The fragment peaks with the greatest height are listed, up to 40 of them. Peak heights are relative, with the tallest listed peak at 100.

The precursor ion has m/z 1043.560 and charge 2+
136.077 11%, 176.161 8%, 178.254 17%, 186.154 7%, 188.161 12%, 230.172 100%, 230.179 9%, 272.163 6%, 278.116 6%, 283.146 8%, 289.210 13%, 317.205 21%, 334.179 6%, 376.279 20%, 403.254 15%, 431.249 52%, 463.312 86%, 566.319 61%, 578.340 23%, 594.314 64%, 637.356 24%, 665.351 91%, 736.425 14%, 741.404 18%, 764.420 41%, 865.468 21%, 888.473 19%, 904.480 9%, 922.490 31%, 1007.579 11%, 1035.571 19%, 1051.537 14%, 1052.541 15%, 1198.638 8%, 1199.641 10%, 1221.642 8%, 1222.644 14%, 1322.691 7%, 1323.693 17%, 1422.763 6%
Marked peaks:
y1 376.28
y2 463.31
y3 578.34
y4 741.40
y5 888.47
y6 1051.54
y8 1221.64
y9 1322.69
b1 317.21
b2 431.25
b3 594.31
b4 665.35
b5 764.42
b6 865.47
b7 922.49
b8 1035.57
b9 1198.64
b7-H2O 904.48
a1 289.21
a2 403.25
a3 566.32
a4 637.36
a5 736.43
a8 1007.58
int AVT 272.16
int NY 278.12
int YAV 334.18
imm(Y) 136.08
whole tag 230.17
y6 13C 1052.54
b9 13C 1199.64
Shortlist: {"[+229.1629]-SNYAVTGLYFYDSK[+229.1629]": "confident"}
Molecular formula: C92[13C]8H146N18[15N]2O28; Theoretical neutral mass: 2085.0825 Da; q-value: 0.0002; Protein: Glucose-1-phosphate thymidylyltransferase (Dhaf_4472, B8FWH6); Location: 166-179; Species: Desulfitobacterium hafniense; Measured neutral mass: 2085.105 Da; Stretches of unproven order: none

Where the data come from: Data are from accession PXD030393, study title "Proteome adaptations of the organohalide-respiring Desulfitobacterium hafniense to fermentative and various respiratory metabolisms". The sample was sourced from Desulfitobacterium hafniense DCB-2. Experimental condition: strain: DCB-2; material: cells; extract: OFF-Gel peptide fraction; fraction: 07. Enzyme used for proteolysis: trypsin. Spectra were recorded on Orbitrap Fusion Lumos using HCD fragmentation.